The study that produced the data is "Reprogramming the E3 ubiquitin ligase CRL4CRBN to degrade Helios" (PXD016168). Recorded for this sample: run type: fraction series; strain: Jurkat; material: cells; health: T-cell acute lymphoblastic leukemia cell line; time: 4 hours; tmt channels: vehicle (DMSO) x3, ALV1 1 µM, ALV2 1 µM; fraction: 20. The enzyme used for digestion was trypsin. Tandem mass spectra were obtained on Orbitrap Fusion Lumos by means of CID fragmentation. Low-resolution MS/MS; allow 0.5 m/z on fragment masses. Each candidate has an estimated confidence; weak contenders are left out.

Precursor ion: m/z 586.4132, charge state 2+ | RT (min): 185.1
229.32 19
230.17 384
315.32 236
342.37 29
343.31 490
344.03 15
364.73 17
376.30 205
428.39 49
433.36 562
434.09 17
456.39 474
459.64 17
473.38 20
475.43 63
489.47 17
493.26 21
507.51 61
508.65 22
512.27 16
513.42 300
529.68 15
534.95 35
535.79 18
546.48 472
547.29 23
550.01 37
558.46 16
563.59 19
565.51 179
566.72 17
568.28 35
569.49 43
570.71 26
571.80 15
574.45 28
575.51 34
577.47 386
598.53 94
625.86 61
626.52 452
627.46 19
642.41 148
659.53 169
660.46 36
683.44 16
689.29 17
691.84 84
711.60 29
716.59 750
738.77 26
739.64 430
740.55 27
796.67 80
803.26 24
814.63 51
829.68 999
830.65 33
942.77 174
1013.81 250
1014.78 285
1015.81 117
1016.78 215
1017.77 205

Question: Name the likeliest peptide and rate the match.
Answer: (tmt)-ILGLLGK(tmt) (high)

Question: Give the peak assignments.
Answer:
y1 376.30
y2 433.36
y3 546.48
y4 659.53
y5 716.59
y6 829.68
b1 343.31
b2 456.39
b3 513.42
b4 626.52
b5 739.64
b6 796.67
y4-NH3 642.41
a1 315.32
a2 428.39
a4 598.53
a5 711.60
precursor-H2O 2+ 577.47
y3 iso1 547.29
b4 iso1 627.46
y4 iso1 660.46
b5 iso1 740.55
y6 iso1 830.65

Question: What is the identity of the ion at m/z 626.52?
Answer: mz=626.52; ion=b4; description=the first 4 residues (ILGL), charge 1+

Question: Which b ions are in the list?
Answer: b1, b2, b3, b4, b5 and b6.

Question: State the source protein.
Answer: AP-4 complex subunit epsilon-1 (AP4E1, Q9UPM8), residues 280 to 286.

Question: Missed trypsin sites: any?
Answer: Missed cleavages: none.